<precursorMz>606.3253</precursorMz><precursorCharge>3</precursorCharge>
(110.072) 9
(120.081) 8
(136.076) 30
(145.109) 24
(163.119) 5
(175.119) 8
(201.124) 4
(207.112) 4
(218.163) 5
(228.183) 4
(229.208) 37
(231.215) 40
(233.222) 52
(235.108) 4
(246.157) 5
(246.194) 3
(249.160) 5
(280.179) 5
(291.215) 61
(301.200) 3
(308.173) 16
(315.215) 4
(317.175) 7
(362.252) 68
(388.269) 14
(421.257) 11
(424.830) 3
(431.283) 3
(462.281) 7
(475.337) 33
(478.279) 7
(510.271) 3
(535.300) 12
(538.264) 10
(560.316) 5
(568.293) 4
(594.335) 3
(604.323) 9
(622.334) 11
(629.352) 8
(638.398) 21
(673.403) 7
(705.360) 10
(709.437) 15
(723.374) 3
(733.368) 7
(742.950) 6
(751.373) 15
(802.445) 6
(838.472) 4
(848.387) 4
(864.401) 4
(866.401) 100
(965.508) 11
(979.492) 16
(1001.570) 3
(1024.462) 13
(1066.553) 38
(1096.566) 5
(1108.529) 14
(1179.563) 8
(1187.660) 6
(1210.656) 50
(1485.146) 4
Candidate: (itraq4)-YIGGSEDLEAYLAK(itraq4)
Probability correct: 0.99
Modified residues: an iTRAQ 4-plex tag on the N-terminus and an iTRAQ 4-plex tag on K14; Formula: C77[13C]6H129N17[15N]2O26; Error: +2.3 ppm; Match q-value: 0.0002; Measured neutral mass: 1815.954 Da
Interpreted peaks:
(110.072) 9 [unassigned]
(120.081) 8 [unassigned]
(136.076) 30 [imm Y]
(145.109) 24 [tag ion]
(163.119) 5 [unassigned]
(175.119) 8 [unassigned]
(201.124) 4 [unassigned]
(207.112) 4 [internal AY-CO]
(218.163) 5 [unassigned]
(228.183) 4 [unassigned]
(229.208) 37 [unassigned]
(231.215) 40 [unassigned]
(233.222) 52 [unassigned]
(235.108) 4 [internal AY]
(246.157) 5 [unassigned]
(246.194) 3 [unassigned]
(249.160) 5 [unassigned]
(280.179) 5 [a1]
(291.215) 61 [y1]
(301.200) 3 [unassigned]
(308.173) 16 [b1]
(315.215) 4 [unassigned]
(317.175) 7 [unassigned]
(362.252) 68 [y2]
(388.269) 14 [unassigned]
(421.257) 11 [b2]
(424.830) 3 [unassigned]
(431.283) 3 [unassigned]
(462.281) 7 [unassigned]
(475.337) 33 [y3]
(478.279) 7 [b3]
(510.271) 3 [unassigned]
(535.300) 12 [b4]
(538.264) 10 [unassigned]
(560.316) 5 [unassigned]
(568.293) 4 [unassigned]
(594.335) 3 [a5]
(604.323) 9 [b5-H2O]
(622.334) 11 [b5]
(629.352) 8 [unassigned]
(638.398) 21 [y4]
(673.403) 7 [unassigned]
(705.360) 10 [unassigned]
(709.437) 15 [y5]
(723.374) 3 [a6]
(733.368) 7 [b6-H2O]
(742.950) 6 [unassigned]
(751.373) 15 [b6]
(802.445) 6 [unassigned]
(838.472) 4 [y6]
(848.387) 4 [b7-H2O]
(864.401) 4 [unassigned]
(866.401) 100 [b7]
(965.508) 11 [unassigned]
(979.492) 16 [b8]
(1001.570) 3 [unassigned]
(1024.462) 13 [unassigned]
(1066.553) 38 [unassigned]
(1096.566) 5 [unassigned]
(1108.529) 14 [b9]
(1179.563) 8 [b10]
(1187.660) 6 [unassigned]
(1210.656) 50 [unassigned]
(1485.146) 4 [unassigned]

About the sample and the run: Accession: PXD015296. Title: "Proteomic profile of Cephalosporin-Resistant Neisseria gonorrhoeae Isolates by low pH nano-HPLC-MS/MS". Sample organism: Neisseria gonorrhoeae. Recorded for this sample: material: cells; medium: GC agar; time: 20 h growth; extract: whole-cell lysate, tryptic peptides; itraq channels: reference strain ATCC 49226 (114) and three cephalosporin-resistant clinical isolates (115, 116, 117). Proteolysis: trypsin. Which instrument? Q Exactive.